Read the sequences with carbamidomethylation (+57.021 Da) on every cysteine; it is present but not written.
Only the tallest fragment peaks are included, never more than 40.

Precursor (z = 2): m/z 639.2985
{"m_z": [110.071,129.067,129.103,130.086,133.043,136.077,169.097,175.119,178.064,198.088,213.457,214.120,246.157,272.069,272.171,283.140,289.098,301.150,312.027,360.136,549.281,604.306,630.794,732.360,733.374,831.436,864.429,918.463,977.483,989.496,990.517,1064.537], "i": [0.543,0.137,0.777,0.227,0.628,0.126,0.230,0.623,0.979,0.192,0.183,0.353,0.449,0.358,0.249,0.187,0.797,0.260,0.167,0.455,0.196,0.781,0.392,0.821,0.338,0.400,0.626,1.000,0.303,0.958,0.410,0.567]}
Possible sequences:
- CQASVQGATEAR (prob. 0.99)
Modified residues: only the fixed ones; Monoisotopic mass: 1276.5830 Da; Error: -0.4 ppm; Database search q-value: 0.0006; Taxon: Mus musculus; Measured neutral mass: 1276.582 Da; Order taken from the database: C1-Q2, G7-E10
Peak annotations: 129.067 internal-GA, 133.043 a(1), 175.119 y(1), 246.157 y(2), 272.069 b(2)-NH3, 289.098 b(2), 360.136 b(3), 604.306 y(6), 630.794 parent-NH3^2, 732.360 y(7), 831.436 y(8), 918.463 y(9), 989.496 y(10)

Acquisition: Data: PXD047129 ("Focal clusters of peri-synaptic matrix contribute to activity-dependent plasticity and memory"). The sample originates from Mus musculus. The study asks whether activity-dependent remodelling of peri-synaptic extracellular matrix carrying CS56 chondroitin sulfate glycoepitopes contributes to synaptic plasticity and memory in mice. CS56 co-immunoprecipitation from synaptosomal and light membrane fractions was analysed by in-gel digestion and LC-MS/MS to identify CS56-carrying or CS56-binding synaptic proteins. The protease here was trypsin. Acquisition instrument: Q Exactive HF.